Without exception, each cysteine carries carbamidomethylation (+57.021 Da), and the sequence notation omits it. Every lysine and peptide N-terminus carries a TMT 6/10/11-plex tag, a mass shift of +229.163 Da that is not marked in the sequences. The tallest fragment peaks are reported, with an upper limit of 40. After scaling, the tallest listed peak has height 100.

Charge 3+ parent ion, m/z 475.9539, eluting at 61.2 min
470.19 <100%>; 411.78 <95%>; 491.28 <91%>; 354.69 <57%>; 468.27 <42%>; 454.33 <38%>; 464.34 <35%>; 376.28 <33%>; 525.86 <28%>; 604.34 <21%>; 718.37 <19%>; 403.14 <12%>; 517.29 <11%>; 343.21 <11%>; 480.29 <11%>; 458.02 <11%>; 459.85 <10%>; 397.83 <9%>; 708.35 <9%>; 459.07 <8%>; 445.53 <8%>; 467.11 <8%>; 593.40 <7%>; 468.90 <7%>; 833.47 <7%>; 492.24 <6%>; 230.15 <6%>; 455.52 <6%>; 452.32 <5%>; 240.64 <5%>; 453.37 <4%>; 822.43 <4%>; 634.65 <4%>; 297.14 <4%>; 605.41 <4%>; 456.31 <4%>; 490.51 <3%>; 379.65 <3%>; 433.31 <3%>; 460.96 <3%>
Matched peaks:
y1 +K	376.28
y2 +D	491.28
y3 +L	604.34
y4 +N	718.37
y5 +D	833.47
b1 +I	343.21
b2 +H	480.29
b2^2+	240.64
b3 +L	593.40
b3^2+	297.14
b4 +D	708.35
b4^2+	354.69
b5 +N	822.43
b5^2+	411.78
b6^2+ +L	468.27
b7^2+ +D	525.86
a2	452.32
b5-18^2+ or b5-17^2+	403.14
parent-18^3+	470.19
y2 iso1	492.24
y3 iso1	605.41
Rank 1: IHLDNLDK
Posterior probability: 99%
Mods: only the fixed ones; Chemical formula: C58[13C]8H110N14[15N]2O18; Precursor error: +0.4 ppm; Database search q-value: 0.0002; Protein match: Midasin (MDN1, Q9NU22); Taxon: Homo sapiens; Precursor neutral mass: 1424.840 Da; Order not fixed by the main ion series: none

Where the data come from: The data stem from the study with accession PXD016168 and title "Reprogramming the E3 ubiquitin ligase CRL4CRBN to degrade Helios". Organism: Homo sapiens. Sample conditions: run type: fraction series; strain: Jurkat; material: cells; health: T-cell acute lymphoblastic leukemia cell line; time: 4 hours; tmt channels: vehicle (DMSO) x3, ALV1 1 µM, ALV2 1 µM; fraction: 1. The sample was digested using trypsin. For these measurements the instrument was Orbitrap Fusion Lumos and fragmentation was done by CID. Expect fragment mass errors of up to 0.5 m/z.